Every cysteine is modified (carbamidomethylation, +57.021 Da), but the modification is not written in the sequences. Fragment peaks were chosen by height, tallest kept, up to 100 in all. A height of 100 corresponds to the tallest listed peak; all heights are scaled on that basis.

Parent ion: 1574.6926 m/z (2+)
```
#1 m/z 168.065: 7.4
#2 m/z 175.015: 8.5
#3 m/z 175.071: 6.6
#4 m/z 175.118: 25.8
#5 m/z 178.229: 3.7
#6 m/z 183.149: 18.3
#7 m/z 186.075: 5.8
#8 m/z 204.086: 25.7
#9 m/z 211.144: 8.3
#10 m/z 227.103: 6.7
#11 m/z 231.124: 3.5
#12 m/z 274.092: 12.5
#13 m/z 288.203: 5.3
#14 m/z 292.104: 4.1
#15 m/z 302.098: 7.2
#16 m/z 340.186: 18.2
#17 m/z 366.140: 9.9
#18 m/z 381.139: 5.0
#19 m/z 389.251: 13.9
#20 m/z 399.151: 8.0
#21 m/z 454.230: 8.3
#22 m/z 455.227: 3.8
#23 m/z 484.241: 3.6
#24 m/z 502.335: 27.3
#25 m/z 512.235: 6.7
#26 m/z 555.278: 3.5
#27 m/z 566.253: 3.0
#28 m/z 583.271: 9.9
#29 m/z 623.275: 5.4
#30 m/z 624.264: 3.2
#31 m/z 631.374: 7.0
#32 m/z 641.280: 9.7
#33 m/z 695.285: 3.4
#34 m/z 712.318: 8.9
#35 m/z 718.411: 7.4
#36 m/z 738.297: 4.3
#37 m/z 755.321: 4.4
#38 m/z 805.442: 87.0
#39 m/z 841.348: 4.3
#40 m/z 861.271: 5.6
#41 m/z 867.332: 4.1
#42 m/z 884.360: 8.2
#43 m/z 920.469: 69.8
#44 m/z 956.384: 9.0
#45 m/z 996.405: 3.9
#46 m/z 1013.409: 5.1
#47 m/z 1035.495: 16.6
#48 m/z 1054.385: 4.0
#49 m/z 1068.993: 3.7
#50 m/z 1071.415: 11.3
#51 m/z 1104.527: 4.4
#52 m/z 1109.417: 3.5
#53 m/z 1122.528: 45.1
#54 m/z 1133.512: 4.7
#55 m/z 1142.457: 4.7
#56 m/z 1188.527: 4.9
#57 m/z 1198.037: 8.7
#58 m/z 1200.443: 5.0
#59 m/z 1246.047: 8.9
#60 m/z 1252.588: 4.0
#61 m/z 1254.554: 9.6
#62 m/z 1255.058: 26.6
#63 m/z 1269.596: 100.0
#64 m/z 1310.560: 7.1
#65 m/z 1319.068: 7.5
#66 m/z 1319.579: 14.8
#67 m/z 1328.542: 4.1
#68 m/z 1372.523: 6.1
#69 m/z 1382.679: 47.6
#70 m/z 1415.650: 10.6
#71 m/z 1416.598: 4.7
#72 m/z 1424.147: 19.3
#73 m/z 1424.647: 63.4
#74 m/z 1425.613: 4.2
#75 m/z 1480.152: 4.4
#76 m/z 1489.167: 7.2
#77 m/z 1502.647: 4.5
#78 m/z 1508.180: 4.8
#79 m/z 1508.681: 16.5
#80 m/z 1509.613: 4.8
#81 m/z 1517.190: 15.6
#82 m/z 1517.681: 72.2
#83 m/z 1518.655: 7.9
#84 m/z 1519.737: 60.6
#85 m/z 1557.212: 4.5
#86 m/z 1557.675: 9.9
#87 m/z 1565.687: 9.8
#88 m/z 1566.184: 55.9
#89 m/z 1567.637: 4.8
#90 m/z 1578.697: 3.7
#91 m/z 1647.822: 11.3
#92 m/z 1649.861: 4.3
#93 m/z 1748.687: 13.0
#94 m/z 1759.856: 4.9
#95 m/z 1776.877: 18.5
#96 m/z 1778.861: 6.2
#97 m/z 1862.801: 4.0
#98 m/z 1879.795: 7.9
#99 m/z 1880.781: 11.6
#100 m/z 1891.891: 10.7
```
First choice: DGEPIENEEEDDEKHIFSDDSSELTIR
Confidence: 99%
Mods: none
Calculated monoisotopic mass: 3147.3640 Da
Mass error: +2.1 ppm
Cleavages seen: 25 of 26
Taxon: Mus musculus
Fragment ions:
* 175.071 = internal SS
* 175.118 = y1
* 183.149 = internal PI-CO
* 211.144 = internal PI
* 227.103 = internal EP
* 288.203 = y2
* 302.098 = b3
* 340.186 = internal EPI
* 381.139 = b4-H2O
* 389.251 = y3
* 399.151 = b4
* 454.230 = internal PIEN
* 484.241 = a5
* 502.335 = y4
* 512.235 = b5
* 583.271 = internal PIENE
* 623.275 = b6-H2O
* 631.374 = y5
* 641.280 = b6
* 712.318 = internal PIENEE
* 718.411 = y6
* 738.297 = b7-NH3
* 755.321 = b7
* 805.442 = y7
* 867.332 = b8-NH3
* 884.360 = b8
* 920.469 = y8
* 1013.409 = b9
* 1035.495 = y9
* 1104.527 = y10-H2O
* 1122.528 = y10
* 1142.457 = b10
* 1188.527 = y20-H2O^2
* 1246.047 = y21-NH3^2
* 1254.554 = y21^2
* 1255.058 = y21^2 iso1
* 1269.596 = y11
* 1310.560 = y22-NH3^2
* 1319.068 = y22^2
* 1319.579 = y22^2 iso1
* 1382.679 = y12
* 1424.147 = y24^2
* 1424.647 = y24^2 iso1
* 1480.152 = y25-NH3^2
* 1508.180 = y26-H2O^2
* 1508.681 = y26-H2O^2 iso1
* 1517.190 = y26^2
* 1519.737 = y13
* 1565.687 = precursor-H2O^2
* 1566.184 = precursor-NH3^2
* 1647.822 = y14
* 1748.687 = b15-H2O
* 1759.856 = y15-NH3
* 1776.877 = y15
* 1879.795 = b16
* 1891.891 = y16

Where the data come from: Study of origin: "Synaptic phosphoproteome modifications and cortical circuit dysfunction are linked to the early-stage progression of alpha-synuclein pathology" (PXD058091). The sample was taken from Mus musculus. Mice were injected in the cortex or striatum with mouse alpha-synuclein preformed fibrils (PFFs) or monomeric alpha-synuclein as control to model early synucleinopathy. Phosphoproteomics of sensorimotor cortex homogenates 3 months post-injection compares PFF- versus monomer-injected animals for each injection site. Sample conditions: strain: C57; material: sensorimotor cortex homogenate; treatment: alpha-synuclein preformed fibrils; time: 3 months post-injection; extract: phosphopeptide enrichment (PolyMAC). Protein digestion was performed with trypsin. MS/MS on Orbitrap Fusion Lumos, fragmentation by HCD.